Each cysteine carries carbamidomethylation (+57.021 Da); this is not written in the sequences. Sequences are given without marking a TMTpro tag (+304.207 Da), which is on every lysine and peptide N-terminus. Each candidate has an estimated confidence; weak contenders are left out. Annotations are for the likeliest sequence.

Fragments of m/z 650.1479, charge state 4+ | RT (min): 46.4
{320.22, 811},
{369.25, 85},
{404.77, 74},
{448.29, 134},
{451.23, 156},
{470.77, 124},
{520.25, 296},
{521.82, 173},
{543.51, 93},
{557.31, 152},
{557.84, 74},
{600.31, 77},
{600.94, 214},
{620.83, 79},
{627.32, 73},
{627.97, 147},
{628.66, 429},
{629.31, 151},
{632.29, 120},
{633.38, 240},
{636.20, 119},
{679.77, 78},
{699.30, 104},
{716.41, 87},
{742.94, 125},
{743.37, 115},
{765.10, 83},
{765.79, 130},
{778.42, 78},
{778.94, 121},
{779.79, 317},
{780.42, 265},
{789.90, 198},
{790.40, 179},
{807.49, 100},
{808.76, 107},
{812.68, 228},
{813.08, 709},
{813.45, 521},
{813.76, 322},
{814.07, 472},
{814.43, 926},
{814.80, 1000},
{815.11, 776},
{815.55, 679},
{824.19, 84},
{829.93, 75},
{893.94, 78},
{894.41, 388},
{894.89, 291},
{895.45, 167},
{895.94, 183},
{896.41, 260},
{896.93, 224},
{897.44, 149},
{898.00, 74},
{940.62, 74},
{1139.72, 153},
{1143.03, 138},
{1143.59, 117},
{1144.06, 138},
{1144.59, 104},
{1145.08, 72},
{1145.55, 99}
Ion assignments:
451.23	y1 +K
940.62	y3 +GK
699.30	y8(2+)
742.94	y9(2+) +S
778.94	y10(2+) +A
369.25	b1(2+) +K
404.77	b2(2+) +A
448.29	b3(2+) +S
521.82	b4(2+) +F
557.31	b5(2+) +A
600.94	b6(2+) +S
679.77	b8(2+) +AS
779.79	b10(2+) +AE
829.93	b11(2+) +V
627.32	b7-H2O(2+)
Candidates:
1. KASFASASAEVGKK [secure]
Monoisotopic mass: 2596.5695 Da | Share of listed intensity explained: 14% | Backbone bonds with an ion: 10 of 13 | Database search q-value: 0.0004 | Protein match: Ribosomal RNA-processing protein 8 (RRP8, O43159) | Taxon: Homo sapiens | Order taken from the database: A7-S8, A9-E10, G12-K13

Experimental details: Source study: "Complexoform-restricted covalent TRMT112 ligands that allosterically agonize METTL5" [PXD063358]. This one is from Homo sapiens. The sample: strain: Ramos; material: cells; extract: streptavidin enrichment of probe-labelled proteins (protein-directed ABPP); method: TMT multiplex, MS3, Orbitrap; multiplexed conditions: DMSO or competitors FWG-1A, FWG-1B, FWG-2A, FWG-2B (50 µM, 3 h) followed by alkyne probes FWG-3A, FWG-3B, FWG-4A, FWG-4B (10 µM, 1 h); fraction: 10. Digestion of the proteins employed trypsin. Note that fragmentation was by CID. MS2 resolution: low (0.5 m/z tolerance).